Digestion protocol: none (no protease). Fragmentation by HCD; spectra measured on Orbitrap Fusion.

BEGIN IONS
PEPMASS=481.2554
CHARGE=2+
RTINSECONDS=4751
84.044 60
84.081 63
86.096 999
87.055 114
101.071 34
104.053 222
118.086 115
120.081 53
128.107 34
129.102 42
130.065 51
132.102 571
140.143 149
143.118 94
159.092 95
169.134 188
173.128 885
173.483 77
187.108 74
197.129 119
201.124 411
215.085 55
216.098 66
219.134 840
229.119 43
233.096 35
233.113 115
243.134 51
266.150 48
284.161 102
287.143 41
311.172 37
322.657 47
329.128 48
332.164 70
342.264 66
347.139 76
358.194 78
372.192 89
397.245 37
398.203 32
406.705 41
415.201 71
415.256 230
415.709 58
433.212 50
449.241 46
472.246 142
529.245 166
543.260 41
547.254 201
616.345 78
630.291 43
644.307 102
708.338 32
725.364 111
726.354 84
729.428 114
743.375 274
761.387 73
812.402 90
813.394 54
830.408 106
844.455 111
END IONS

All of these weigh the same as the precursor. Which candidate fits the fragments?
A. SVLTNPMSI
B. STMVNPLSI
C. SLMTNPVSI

C
Ion types: b and y; matched: 5 for A, 5 for B and 11 for C.

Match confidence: high
Fragment ions:
immonium L/I	86.096
immonium N	87.055
immonium M	104.053
y1	132.102
PV-CO internal	169.134
a2	173.128
VS internal	187.108
PV internal	197.129
b2	201.124
MT-H2O internal	215.085
TN internal	216.098
y2	219.134
MT internal	233.096
PVS-H2O internal	266.150
PVS internal	284.161
NPV internal	311.172
MTN-H2O internal	329.128
b3	332.164
MTN internal	347.139
y4-H2O	397.245
NPVS internal	398.203
b4-H2O	415.201
y4	415.256
b4	433.212
parent-H2O(2+)	472.246
b5-H2O	529.245
b5	547.254
b6	644.307
b7-H2O	725.364
b7-NH3	726.354
b7	743.375
y7	761.387
b8-H2O	812.402
b8	830.408